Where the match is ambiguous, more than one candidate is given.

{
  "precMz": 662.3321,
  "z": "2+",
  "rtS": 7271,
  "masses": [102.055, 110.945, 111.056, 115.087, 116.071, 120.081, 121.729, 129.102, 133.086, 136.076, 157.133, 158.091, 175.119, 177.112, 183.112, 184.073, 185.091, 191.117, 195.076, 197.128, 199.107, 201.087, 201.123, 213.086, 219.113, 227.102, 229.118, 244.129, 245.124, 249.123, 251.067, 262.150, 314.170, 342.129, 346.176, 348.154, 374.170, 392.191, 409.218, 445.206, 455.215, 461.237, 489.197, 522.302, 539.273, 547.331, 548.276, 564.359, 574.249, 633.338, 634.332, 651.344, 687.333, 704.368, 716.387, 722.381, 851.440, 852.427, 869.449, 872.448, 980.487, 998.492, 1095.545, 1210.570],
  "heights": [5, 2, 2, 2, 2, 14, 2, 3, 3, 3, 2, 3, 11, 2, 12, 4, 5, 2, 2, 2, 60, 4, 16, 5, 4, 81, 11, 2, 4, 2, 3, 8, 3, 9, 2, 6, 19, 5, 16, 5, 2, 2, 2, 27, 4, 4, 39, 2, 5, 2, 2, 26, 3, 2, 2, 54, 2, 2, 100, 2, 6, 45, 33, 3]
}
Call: LDPEFAELFSR
Assignment confidence: 0.99
Alternatives: none
Mods: none | Chemical formula: C61H90N14O19 | Mass error: -0.8 ppm | Explained intensity: 91% | Bonds covered: 10 of 10 | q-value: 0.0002 | From protein: Uncharacterized protein (D9Q98_002274, A0A9D4TWJ1) | Protein's organism: Chlorella vulgaris | Observed mass: 1322.650 Da | Order not fixed by the main ion series: none
Fragment ions:
175.119	y1 +R
262.150	y2 +S
409.218	y3 +F
522.302	y4 +L
651.344	y5 +E
722.381	y6 +A
869.449	y7 +F
998.492	y8 +E
1095.545	y9 +P
548.276	y9++
1210.570	y10 +D
229.118	b2 +LD
455.215	b4 +PE
158.091	y1-NH3
245.124	y2-NH3
392.191	y3-NH3
633.338	y5-H2O
704.368	y6-H2O
851.440	y7-H2O
852.427	y7-NH3
980.487	y8-H2O
539.273	y9-H2O++
201.123	a2
185.091	internal-DP-CO
191.117	internal-FA-CO
199.107	internal-PE-CO
201.087	internal-AE
213.086	internal-DP
219.113	internal-FA
227.102	internal-PE
314.170	internal-AEL
342.129	internal-DPE
348.154	internal-EFA
374.170	internal-PEF
445.206	internal-PEFA
461.237	internal-FAEL
489.197	internal-DPEF
574.249	internal-PEFAE
687.333	internal-PEFAEL
102.055	E immonium
120.081	F immonium

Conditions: The sample material stems from Chlorella vulgaris. Sample conditions: material: whole cells; treatment: spark discharge; extract: pellet; time: directly processed. Enzymatic digestion was performed using trypsin. The measurements used Q Exactive as the mass spectrometer and HCD for fragmentation.